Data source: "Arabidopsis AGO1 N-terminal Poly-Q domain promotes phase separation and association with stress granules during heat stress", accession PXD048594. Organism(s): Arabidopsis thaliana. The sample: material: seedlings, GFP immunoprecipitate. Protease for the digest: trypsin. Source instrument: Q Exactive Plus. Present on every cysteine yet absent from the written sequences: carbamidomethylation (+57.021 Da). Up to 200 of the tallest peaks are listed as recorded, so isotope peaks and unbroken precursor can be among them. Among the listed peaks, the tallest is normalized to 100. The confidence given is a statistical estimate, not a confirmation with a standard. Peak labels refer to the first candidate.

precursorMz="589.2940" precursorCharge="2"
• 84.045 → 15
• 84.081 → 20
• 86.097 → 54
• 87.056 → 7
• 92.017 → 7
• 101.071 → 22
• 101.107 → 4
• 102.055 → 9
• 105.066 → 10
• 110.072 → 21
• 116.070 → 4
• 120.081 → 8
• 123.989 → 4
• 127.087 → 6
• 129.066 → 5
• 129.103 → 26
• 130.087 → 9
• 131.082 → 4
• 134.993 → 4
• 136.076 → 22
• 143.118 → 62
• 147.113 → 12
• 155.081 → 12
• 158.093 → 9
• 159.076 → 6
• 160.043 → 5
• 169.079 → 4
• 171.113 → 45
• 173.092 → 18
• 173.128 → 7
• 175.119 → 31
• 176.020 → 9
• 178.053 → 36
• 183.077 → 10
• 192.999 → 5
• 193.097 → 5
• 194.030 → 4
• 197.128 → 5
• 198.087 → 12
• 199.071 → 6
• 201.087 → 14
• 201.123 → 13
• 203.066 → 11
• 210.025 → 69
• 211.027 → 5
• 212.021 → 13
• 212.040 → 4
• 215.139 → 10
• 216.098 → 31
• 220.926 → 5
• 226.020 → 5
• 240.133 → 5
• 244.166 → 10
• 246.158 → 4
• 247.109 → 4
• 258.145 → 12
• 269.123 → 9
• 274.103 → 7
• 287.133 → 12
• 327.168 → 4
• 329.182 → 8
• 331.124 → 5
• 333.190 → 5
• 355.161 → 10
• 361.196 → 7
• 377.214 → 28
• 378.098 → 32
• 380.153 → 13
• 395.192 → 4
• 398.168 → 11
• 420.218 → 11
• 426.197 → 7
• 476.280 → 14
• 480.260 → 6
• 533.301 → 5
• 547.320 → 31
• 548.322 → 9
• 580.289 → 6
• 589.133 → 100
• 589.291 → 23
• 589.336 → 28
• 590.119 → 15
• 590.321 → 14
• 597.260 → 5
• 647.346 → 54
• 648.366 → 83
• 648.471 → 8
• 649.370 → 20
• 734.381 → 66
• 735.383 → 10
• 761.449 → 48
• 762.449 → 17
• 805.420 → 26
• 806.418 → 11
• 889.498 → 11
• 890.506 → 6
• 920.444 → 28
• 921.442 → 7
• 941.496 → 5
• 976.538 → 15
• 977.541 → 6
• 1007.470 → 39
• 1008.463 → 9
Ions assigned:
86.10 imm. L/I
143.12 a2
158.09 y1-NH3
171.11 b2
175.12 y1
198.09 int(ASG-H2O)
216.10 int(ASG)
240.13 b3-H2O
246.16 y2
258.15 b3
274.10 int(SDA)
331.12 int(DASG)
333.19 y3
355.16 b4-H2O
420.22 y4
426.20 b5-H2O
533.30 y5
580.29 p-H2O^2+
589.29 p^2+
647.35 y7
734.38 y8
735.38 y8 iso1
805.42 y9
806.42 y9 iso1
920.44 y10
921.44 y10 iso1
1007.47 y11
Top candidate: GLSDASGGLSSAR
Certainty: 99%
Alternative assignments: none in contention
Molecular formula: C46H80N16O20 | Theoretical neutral mass: 1176.5735 Da | Precursor error: -0.0 ppm | Share of listed intensity explained: 35% | Backbone bonds with an ion: 10 of 12 | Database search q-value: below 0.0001
Probable co-eluting peptide: EASQLTAVTTR/2 at m/z 588.82, with b2 201.09, y3 377.21, y4 476.28, y5 547.32, y6 648.37, y7 761.45, y9 976.54